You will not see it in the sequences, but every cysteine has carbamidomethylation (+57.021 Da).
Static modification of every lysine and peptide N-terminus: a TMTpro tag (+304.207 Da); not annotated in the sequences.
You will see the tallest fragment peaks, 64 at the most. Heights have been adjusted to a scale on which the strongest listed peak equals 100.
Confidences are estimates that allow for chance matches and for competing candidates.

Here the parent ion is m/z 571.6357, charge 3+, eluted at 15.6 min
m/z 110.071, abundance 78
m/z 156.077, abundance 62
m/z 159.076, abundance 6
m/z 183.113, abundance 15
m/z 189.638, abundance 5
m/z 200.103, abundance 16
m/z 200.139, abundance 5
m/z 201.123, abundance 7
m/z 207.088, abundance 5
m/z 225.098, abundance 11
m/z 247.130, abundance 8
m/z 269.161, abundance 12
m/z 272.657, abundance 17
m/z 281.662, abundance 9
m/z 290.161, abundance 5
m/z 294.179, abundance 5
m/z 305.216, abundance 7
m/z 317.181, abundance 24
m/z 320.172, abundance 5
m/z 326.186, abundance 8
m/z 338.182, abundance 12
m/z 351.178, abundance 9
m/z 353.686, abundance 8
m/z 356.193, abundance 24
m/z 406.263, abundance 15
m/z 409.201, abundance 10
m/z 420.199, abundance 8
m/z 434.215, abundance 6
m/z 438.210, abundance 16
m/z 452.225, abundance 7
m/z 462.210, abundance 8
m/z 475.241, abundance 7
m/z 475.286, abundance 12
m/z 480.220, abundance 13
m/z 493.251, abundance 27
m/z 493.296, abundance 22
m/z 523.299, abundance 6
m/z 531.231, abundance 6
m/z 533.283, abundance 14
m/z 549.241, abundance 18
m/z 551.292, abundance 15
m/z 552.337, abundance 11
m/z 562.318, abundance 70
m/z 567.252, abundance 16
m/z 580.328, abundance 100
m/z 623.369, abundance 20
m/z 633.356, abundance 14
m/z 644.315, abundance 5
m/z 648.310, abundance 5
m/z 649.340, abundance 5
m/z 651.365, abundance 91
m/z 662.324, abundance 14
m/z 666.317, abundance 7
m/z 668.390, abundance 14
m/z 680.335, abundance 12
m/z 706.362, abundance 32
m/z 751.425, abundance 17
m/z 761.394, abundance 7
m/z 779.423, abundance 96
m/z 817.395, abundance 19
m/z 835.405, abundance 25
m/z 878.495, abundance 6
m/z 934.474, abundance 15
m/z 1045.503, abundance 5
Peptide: TSSAQVEGGVHSLH
ID confidence: secure, 99%
Formula: C66[13C]7H118N20[15N]2O25
Precursor error: +2.3 ppm
Share of listed intensity explained: 76%
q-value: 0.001
Organism: Homo sapiens
Precursor neutral mass: 1711.885 Da
Ion assignments:
- 156.077: y1
- 269.161: y2
- 356.193: y3
- 493.251: y4
- 247.130: y4(2+)
- 649.340: y6
- 706.362: y7
- 353.686: y7(2+)
- 835.405: y8
- 934.474: y9
- 406.263: b1
- 493.296: b2
- 580.328: b3
- 651.365: b4
- 779.423: b5
- 878.495: b6
- 338.182: y3-H2O
- 475.241: y4-H2O
- 817.395: y8-H2O
- 409.201: y8-H2O(2+)
- 1045.503: y10-NH3
- 475.286: b2-H2O
- 562.318: b3-H2O
- 633.356: b4-H2O
- 552.337: a3
- 623.369: a4
- 751.425: a5
- 159.076: SA internal
- 183.113: SL-H2O internal
- 200.103: AQ internal
- 201.123: SL internal
- 207.088: HS-H2O internal
- 225.098: HS internal
- 351.178: GGVH internal
- 110.071: imm(H)
- 305.216: intact tag

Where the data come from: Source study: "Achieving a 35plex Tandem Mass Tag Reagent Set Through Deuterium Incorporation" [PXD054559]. The origin of the sample is Homo sapiens. Conditions of this sample: material: cells. The proteins were cleaved with trypsin. These are HCD spectra.